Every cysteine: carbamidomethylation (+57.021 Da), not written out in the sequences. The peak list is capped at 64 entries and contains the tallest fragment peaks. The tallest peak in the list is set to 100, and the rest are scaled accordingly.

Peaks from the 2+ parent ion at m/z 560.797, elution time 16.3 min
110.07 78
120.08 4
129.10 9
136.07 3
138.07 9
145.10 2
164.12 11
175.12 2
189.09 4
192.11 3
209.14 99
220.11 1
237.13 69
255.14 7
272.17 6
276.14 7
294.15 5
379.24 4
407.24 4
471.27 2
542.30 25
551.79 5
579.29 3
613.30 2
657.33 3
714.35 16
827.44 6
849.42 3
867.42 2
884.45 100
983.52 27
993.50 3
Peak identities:
* 175.12 = y1+ +R
* 272.17 = y2+ +P
* 471.27 = y4+ +AQ
* 542.30 = y5+ +A
* 657.33 = y6+ +D
* 714.35 = y7+ +G
* 827.44 = y8+ +L
* 884.45 = y9+ +G
* 983.52 = y10+ +V
* 237.13 = b2+ +HV
* 294.15 = b3+ +G
* 407.24 = b4+ +L
* 579.29 = b6+ +GD
* 849.42 = b9+ +AAQ
* 255.14 = y2-NH3+
* 867.42 = y9-NH3+
* 276.14 = b3-H2O+
* 209.14 = a2+
* 379.24 = a4+
* 551.79 = prec-H2O++
* 110.07 = H immonium
Leading candidate: HVGLGDAAQPR
Estimated confidence: 99%
Next best: none close
Theoretical neutral mass: 1119.5785 Da
Explained intensity: 90%
Protein match: Extracellular sulfatase Sulf-2 (SULF2, Q8IWU5)
Residues: 550-560
Taxon: Homo sapiens

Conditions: Sample origin: Homo sapiens. Experimental condition: material: urine; clinical group: healthy; extract: protein fraction (ultrafiltration retentate, digested); fraction: fraction 7-9; method: LC-MS/MS, Q Exactive. The data were collected using HCD fragmentation.